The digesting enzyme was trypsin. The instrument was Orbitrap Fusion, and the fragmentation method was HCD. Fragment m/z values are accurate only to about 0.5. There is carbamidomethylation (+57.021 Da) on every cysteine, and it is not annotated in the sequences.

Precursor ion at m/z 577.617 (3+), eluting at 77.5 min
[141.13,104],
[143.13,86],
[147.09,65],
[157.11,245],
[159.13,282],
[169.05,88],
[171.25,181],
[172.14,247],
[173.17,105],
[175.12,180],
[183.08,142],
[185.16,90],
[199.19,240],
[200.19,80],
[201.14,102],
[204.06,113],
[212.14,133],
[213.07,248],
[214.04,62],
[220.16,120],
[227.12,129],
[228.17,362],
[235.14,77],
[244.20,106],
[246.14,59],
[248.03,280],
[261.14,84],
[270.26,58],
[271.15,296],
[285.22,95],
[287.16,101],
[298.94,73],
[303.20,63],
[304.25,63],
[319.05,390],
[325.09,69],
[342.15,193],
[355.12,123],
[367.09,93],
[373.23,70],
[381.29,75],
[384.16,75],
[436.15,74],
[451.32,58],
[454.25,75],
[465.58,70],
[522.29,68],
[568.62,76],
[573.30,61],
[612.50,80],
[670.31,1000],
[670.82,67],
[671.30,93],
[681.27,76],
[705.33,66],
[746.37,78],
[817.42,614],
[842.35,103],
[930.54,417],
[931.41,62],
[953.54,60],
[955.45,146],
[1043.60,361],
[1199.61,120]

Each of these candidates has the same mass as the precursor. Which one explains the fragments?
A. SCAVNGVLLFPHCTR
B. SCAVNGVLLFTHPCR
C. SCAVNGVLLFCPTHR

A, that is, SCAVNGVLLFPHCTR. Matched b and y ions by option: 13 for A, 11 for B and 10 for C.

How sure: secure
Assigned peaks:
m/z 175.12: y1
m/z 436.15: y3
m/z 573.30: y4
m/z 287.16: y4^2
m/z 670.31: y5
m/z 817.42: y6
m/z 930.54: y7
m/z 1043.60: y8
m/z 1199.61: y10
m/z 248.03: b2
m/z 319.05: b3
m/z 157.11: y1-18
m/z 220.16: a2
m/z 931.41: y7 M+1